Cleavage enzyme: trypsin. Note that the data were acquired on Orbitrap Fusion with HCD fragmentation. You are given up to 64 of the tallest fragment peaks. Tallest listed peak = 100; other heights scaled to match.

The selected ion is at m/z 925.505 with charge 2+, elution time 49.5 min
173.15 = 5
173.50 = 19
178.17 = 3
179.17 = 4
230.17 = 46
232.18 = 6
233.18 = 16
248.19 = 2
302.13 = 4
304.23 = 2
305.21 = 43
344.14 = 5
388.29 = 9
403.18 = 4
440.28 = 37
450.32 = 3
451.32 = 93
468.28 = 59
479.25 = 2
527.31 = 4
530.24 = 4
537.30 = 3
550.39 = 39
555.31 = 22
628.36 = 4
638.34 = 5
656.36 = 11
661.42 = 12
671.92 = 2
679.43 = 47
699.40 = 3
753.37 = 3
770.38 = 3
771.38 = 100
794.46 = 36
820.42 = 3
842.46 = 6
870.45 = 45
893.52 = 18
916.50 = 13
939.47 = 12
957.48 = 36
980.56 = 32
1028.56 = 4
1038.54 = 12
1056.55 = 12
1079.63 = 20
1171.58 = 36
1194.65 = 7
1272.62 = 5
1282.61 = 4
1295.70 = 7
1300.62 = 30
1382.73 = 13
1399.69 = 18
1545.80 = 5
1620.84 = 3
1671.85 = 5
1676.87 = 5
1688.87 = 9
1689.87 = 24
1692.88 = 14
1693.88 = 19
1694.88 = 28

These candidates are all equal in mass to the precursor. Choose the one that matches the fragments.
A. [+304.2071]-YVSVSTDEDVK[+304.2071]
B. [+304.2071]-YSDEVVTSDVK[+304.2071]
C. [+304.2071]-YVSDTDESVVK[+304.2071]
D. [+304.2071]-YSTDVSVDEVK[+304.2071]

[+304.2071]-YSTDVSVDEVK[+304.2071], option D. Tally of matched b and y ions: 8 for A, 8 for B, 8 for C and 20 for D.

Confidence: 0.99
Labelled peaks: 302.13 = internal-DVS | 305.21 = tag ion | 344.14 = internal-VDE | 403.18 = internal-STDV | 440.28 = a1 | 451.32 = y1 | 468.28 = b1 | 527.31 = a2 | 537.30 = b2-H2O | 550.39 = y2 | 555.31 = b2 | 628.36 = a3 | 638.34 = b3-H2O | 656.36 = b3 | 661.42 = y3-H2O | 679.43 = y3 | 753.37 = b4-H2O | 771.38 = b4 | 794.46 = y4 | 842.46 = a5 | 870.45 = b5 | 893.52 = y5 | 916.50 = precursor-H2O++ | 939.47 = b6-H2O | 957.48 = b6 | 980.56 = y6 | 1028.56 = a7 | 1038.54 = b7-H2O | 1056.55 = b7 | 1079.63 = y7 | 1171.58 = b8 | 1194.65 = y8 | 1272.62 = a9 | 1282.61 = b9-H2O | 1295.70 = y9 | 1300.62 = b9 | 1382.73 = y10 | 1399.69 = b10